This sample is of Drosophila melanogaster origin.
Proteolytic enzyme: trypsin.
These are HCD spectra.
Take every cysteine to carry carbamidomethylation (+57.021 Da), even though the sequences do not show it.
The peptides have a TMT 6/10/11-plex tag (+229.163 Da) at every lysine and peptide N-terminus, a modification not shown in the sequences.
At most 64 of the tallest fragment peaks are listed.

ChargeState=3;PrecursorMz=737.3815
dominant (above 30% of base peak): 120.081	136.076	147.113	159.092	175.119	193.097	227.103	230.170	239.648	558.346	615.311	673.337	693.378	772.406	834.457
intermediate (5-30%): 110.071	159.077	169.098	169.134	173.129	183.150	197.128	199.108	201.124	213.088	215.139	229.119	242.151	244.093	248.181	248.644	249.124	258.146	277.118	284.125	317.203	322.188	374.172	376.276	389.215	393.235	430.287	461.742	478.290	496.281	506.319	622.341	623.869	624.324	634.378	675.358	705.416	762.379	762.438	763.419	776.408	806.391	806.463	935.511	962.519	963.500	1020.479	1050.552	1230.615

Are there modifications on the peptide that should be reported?
None to report.

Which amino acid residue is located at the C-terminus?
R, that is, arginine.

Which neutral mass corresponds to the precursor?
2209.123 Da. Working: subtract the proton mass 1.00728 from the m/z, then multiply by 3.

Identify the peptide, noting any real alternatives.
SLQFEEPLDETVDRFR
Assignment confidence: 0.99

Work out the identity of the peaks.
175.119 is y1 | 322.188 is y2 | 478.290 is y3 | 239.648 is y3^2+ | 461.742 is y7^2+ | 624.324 is y10^2+ | 317.203 is b1 | 430.287 is b2 | 558.346 is b3 | 705.416 is b4 | 834.457 is b5 | 963.500 is b6 | 675.358 is y5-NH3 | 776.408 is y6-NH3 | 1020.479 is y8-NH3 | 1230.615 is y10-NH3 | 806.463 is a5 | 935.511 is a6 | 120.081 is imm(F) | 230.170 is intact tag

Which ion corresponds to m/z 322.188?
The ion at m/z 322.188 is y2, corresponding to the last 2 residues (FR), charge 1+.